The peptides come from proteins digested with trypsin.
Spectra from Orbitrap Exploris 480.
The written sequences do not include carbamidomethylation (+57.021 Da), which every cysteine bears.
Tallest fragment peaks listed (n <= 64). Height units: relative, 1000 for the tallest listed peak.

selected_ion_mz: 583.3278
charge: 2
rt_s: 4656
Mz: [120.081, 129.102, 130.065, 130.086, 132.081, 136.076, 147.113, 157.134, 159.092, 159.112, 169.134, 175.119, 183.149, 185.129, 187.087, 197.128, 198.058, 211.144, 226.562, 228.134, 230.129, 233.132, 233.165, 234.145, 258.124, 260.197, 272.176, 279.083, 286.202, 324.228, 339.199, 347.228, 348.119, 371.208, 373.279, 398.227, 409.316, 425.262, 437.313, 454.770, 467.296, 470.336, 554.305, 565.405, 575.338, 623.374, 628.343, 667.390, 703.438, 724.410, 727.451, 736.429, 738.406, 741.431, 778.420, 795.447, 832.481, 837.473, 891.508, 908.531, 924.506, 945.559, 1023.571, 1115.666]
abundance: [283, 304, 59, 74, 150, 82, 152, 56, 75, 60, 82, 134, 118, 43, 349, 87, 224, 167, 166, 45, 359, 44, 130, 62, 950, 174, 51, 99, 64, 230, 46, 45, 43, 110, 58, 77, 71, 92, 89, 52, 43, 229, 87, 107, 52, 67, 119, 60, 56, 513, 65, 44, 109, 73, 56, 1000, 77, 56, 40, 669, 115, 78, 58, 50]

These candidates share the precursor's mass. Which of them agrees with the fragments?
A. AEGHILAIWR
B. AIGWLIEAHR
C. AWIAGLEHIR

(C)

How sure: firm
Assigned peaks: 795.447 [y7]; 258.124 [b2]; 908.531 [y8]; 724.410 [y6]; 230.129 [a2]; 175.119 [y1]; 371.208 [b3]; 425.262 [y3]; 554.305 [y4]; 398.227 [y7²⁺]; 159.092 [W immonium]; 667.390 [y5]; 778.420 [y7-NH3]; 157.134 [int. IA-CO]; 454.770 [y8²⁺]; 185.129 [int. IA]; 891.508 [y8-NH3]